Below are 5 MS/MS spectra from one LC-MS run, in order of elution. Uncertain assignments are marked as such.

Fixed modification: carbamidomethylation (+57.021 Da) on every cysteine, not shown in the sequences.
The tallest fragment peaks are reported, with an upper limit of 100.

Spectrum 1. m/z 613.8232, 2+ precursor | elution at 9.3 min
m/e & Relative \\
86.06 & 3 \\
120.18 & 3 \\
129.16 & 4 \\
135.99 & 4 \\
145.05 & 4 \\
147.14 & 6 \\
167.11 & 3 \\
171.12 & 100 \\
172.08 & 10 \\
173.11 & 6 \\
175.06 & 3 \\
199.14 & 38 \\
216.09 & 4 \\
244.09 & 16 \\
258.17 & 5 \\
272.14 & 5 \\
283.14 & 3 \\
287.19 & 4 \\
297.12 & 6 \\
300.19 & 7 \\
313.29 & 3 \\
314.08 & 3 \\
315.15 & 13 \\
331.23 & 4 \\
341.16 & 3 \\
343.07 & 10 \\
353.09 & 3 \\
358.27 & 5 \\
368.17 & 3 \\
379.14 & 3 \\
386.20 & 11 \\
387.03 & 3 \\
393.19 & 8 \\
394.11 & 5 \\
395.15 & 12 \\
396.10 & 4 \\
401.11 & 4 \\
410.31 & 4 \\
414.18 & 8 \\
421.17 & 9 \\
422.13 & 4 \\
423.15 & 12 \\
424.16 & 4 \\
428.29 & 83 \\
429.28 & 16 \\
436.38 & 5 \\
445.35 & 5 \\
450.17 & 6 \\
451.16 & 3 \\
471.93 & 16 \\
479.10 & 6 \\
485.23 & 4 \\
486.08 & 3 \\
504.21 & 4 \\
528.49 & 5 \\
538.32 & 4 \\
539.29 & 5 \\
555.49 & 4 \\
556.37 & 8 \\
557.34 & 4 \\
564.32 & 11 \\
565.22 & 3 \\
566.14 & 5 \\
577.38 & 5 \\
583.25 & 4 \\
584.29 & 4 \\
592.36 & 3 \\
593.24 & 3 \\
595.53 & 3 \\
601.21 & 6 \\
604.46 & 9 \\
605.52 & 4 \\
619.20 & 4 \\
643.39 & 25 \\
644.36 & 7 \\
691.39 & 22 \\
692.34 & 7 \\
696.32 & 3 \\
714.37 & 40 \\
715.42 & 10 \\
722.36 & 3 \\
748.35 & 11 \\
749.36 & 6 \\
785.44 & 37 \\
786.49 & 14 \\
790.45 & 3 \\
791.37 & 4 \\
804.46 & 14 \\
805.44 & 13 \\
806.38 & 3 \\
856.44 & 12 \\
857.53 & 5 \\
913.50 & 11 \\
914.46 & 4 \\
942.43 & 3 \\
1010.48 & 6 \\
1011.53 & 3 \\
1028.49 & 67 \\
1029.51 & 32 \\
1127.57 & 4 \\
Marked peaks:
m/z 147.14: y1 +K
m/z 331.23: y3 +PS
m/z 428.29: y4 +P
m/z 556.37: y5 +Q
m/z 643.39: y6 +S
m/z 714.37: y7 +A
m/z 785.44: y8 +A
m/z 393.19: y8^2
m/z 856.44: y9 +A
m/z 913.50: y10 +G
m/z 1028.49: y11 +N(deam)
m/z 1127.57: y12 +V
m/z 564.32: y12^2
m/z 199.14: b2 +VV
m/z 129.16: y1-H2O
m/z 410.31: y4-H2O
m/z 538.32: y5-H2O
m/z 539.29: y5-NH3
m/z 696.32: y7-H2O
m/z 1010.48: y11-H2O
m/z 297.12: b3-NH3
m/z 171.12: a2
m/z 414.18: a5
m/z 485.23: a6
m/z 429.28: y4 M+1
m/z 644.36: y6 M+1
m/z 715.42: y7 M+1
m/z 786.49: y8 M+1
m/z 857.53: y9 M+1
m/z 914.46: y10 M+1
m/z 1029.51: y11 M+1
ID: VVN(deam)GAAASQPPSK (99%)
Modifications: deamidation on N3 | Molecular formula: C52H87N15O19 | Stretches of unproven order: P11-S12

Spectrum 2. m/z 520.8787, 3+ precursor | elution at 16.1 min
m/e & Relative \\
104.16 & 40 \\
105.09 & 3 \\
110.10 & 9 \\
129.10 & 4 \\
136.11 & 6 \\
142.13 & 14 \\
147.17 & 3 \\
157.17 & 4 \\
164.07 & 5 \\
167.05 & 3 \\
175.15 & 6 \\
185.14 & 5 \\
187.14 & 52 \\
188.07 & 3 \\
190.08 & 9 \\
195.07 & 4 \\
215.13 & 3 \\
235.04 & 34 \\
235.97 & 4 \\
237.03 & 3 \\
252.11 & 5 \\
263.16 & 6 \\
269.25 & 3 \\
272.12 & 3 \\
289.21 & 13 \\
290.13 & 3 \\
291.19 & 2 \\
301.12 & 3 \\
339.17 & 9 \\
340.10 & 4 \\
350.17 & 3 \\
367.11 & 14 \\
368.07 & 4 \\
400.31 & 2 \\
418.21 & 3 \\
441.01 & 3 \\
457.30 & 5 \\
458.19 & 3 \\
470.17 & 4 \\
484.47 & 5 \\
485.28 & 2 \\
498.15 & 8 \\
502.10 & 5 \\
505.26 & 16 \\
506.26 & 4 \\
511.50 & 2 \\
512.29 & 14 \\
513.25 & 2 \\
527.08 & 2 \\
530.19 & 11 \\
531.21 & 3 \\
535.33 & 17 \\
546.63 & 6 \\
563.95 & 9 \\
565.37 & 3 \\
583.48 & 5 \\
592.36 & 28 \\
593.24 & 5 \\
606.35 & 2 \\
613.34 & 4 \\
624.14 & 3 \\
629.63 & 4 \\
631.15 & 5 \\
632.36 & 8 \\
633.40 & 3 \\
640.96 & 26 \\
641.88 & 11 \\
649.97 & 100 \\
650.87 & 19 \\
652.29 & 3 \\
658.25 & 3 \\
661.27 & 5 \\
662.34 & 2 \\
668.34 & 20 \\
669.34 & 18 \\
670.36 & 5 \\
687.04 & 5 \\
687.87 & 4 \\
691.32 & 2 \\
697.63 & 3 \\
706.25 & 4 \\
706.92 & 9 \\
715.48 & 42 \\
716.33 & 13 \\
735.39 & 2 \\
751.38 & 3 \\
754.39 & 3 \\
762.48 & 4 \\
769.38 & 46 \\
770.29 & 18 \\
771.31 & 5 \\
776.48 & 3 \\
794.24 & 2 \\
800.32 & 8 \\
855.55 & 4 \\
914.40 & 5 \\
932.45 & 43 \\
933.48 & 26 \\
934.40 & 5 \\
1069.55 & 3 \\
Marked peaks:
m/z 175.15: y1 +R
m/z 289.21: y2 +N
m/z 418.21: y3 +E
m/z 505.26: y4 +S
m/z 668.34: y5 +Y
m/z 769.38: y6 +T
m/z 932.45: y7 +Y
m/z 1069.55: y8 +H
m/z 535.33: y8^2
m/z 563.95: y9^2 +G
m/z 592.36: y10^2 +G
m/z 649.97: y11^2 +N(deam)
m/z 715.48: y12^2 +M
m/z 263.16: b2 +MM
m/z 157.17: y1-H2O
m/z 272.12: y2-NH3
m/z 640.96: y11-H2O^2
m/z 235.04: a2
m/z 350.17: a3
m/z 104.16: imm. M
m/z 110.10: imm. H
m/z 136.11: imm. Y
m/z 506.26: y4 M+1
m/z 770.29: y6 M+1
m/z 933.48: y7 M+1
ID: MMN(deam)GGHYTYSENR (90%)
Modifications: deamidation on N3 | Molecular formula: C64H93N19O23S2 | Stretches of unproven order: none

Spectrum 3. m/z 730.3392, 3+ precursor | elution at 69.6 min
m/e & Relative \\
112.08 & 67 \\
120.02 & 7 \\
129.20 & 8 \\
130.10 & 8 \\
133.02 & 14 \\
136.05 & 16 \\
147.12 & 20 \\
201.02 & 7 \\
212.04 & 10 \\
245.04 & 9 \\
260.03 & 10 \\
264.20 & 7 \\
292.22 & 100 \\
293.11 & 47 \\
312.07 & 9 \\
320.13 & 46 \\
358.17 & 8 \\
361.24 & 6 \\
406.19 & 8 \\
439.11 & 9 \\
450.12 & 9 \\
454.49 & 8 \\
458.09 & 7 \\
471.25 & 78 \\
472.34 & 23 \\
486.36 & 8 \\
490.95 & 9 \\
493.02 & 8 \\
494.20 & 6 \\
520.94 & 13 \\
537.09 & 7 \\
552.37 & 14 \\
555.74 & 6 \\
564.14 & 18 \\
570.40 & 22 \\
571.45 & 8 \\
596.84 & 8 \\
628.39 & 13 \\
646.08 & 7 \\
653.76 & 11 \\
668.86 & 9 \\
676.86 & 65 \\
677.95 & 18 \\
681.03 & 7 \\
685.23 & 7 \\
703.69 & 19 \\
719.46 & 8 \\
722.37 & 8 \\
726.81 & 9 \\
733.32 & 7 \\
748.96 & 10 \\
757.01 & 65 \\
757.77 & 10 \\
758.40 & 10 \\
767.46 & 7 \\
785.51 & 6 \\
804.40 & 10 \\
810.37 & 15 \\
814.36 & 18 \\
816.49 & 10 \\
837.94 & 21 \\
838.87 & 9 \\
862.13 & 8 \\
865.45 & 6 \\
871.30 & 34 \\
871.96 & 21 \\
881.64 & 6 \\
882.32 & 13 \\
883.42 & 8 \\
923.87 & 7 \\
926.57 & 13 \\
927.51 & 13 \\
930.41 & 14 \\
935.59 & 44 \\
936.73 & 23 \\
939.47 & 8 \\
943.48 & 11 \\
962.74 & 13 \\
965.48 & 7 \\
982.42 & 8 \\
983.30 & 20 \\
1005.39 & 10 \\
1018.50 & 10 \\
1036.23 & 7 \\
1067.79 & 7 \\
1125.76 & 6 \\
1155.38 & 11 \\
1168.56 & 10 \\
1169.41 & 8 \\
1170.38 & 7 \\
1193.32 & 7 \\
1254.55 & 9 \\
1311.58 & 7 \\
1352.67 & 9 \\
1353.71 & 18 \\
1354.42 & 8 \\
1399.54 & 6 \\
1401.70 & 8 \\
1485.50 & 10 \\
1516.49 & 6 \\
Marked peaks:
m/z 147.12: y1 +K
m/z 260.03: y2 +I
m/z 471.25: y4 +PN
m/z 570.40: y5 +V
m/z 685.23: y6 +D
m/z 816.49: y7 +M
m/z 930.41: y8 +N
m/z 1168.56: y10 +TH
m/z 628.39: y11^2 +S
m/z 1352.67: y12 +P
m/z 676.86: y12^2
m/z 757.01: y13^2 +C
m/z 871.30: y15^2 +DI
m/z 935.59: y16^2 +E
m/z 320.13: b2 +K(fo)Y
m/z 564.14: b4 +ED
m/z 810.37: b13^2
m/z 965.48: b16^2 +VPN
m/z 804.40: y14-H2O^2
m/z 926.57: y16-H2O^2
m/z 292.22: a2
m/z 136.05: imm. Y
m/z 472.34: y4 M+1
m/z 571.45: y5 M+1
m/z 1169.41: y10 M+1
ID: K(fo)YEDICPSTHNMDVPNIK (75%); else (fo)-KYEDICPSTHNMDVPNIK (10%); else something else (15%)
The site of the modification is ambiguous.

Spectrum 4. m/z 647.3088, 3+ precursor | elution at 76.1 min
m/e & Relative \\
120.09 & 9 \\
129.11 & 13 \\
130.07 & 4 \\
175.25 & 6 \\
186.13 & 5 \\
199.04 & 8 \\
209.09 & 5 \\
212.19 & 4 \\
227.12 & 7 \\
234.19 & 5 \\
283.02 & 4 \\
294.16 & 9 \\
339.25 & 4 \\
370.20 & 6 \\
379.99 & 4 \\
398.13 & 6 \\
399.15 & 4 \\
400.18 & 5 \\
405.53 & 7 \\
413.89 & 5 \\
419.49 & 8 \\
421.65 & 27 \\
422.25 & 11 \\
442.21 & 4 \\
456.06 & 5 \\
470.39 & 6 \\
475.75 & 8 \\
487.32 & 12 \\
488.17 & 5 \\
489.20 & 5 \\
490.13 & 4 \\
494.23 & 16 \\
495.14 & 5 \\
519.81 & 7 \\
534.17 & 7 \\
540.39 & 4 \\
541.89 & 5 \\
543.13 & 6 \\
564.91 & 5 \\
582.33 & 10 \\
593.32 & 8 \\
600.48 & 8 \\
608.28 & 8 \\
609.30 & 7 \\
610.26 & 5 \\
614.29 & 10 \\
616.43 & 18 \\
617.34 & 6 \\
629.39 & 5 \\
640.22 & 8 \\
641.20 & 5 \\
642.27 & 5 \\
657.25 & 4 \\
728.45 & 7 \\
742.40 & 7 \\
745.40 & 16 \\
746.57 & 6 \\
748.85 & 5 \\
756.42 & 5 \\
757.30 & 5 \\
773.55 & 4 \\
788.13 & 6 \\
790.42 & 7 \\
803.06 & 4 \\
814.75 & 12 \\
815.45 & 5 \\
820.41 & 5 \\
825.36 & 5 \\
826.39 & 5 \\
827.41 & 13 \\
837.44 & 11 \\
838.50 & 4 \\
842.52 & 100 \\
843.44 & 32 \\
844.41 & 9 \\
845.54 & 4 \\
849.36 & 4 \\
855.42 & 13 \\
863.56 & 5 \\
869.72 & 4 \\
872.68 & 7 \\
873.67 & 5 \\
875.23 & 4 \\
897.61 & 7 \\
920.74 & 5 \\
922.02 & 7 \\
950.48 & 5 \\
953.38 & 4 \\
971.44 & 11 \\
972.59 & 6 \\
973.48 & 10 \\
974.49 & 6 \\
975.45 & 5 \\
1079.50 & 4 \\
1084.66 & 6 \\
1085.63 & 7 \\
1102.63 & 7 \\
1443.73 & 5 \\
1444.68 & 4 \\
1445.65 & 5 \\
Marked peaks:
m/z 294.16: y2 +FK
m/z 494.23: y4 +AE
m/z 608.28: y5 +N
m/z 973.48: y8 +FAF
m/z 487.32: y8^2
m/z 1102.63: y9 +E
m/z 1443.73: y12 +PEN(deam)
m/z 582.33: y15^3 +DGK
m/z 614.29: y16^3 +P
m/z 593.32: b11^2
m/z 897.61: b16^2
m/z 129.11: y1-H2O
m/z 814.75: y14^2 or b15-H2O^2
m/z 120.09: imm. F
m/z 495.14: y4 M+1
m/z 974.49: y8 M+1
m/z 1444.68: y12 M+1
ID: VPDGKPEN(deam)EFAFNAEFK (55%); else VPDGKPENEFAFN(deam)AEFK (35%)
The site of the modification is ambiguous.

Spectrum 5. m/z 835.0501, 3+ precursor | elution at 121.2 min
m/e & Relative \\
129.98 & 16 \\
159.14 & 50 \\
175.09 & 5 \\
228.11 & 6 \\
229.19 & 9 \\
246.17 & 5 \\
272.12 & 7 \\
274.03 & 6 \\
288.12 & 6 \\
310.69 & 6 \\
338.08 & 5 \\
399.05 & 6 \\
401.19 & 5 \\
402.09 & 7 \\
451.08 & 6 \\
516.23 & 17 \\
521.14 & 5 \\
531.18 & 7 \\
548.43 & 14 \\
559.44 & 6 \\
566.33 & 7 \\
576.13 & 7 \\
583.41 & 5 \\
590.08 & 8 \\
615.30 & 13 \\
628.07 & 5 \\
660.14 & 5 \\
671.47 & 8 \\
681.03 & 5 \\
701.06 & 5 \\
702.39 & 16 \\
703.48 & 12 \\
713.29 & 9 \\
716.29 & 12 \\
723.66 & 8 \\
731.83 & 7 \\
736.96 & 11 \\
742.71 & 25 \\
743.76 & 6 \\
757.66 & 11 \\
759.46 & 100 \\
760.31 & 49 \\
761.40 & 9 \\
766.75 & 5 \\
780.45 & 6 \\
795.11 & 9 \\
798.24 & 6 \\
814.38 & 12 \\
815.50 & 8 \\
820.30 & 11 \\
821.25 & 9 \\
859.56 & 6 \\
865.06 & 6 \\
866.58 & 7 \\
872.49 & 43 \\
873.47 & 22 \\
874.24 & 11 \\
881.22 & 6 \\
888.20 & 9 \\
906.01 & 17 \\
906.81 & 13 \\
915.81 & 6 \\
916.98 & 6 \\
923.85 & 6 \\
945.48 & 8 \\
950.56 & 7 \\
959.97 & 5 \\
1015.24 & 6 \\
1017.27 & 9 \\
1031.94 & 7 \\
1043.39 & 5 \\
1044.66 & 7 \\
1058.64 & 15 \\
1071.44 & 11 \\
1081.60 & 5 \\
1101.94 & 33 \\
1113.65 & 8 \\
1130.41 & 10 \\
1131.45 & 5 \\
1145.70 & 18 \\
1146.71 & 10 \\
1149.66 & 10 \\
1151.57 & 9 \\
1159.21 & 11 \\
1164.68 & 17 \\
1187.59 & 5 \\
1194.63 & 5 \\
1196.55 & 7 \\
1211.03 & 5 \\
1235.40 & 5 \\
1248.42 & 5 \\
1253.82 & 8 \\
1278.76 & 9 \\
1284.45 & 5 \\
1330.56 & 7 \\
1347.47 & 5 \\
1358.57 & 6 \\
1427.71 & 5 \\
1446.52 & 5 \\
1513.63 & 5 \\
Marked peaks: none made
ID: no confident match

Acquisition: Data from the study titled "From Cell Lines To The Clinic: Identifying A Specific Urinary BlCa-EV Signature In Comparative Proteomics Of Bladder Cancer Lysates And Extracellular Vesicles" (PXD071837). This sample is of Homo sapiens origin. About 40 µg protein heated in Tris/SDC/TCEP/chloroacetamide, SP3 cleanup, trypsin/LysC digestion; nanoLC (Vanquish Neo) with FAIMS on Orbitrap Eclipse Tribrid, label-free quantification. Proteolysis: trypsin. Mass spectrometer Orbitrap Eclipse, fragmentation HCD. MS2 resolution: low (0.5 m/z tolerance).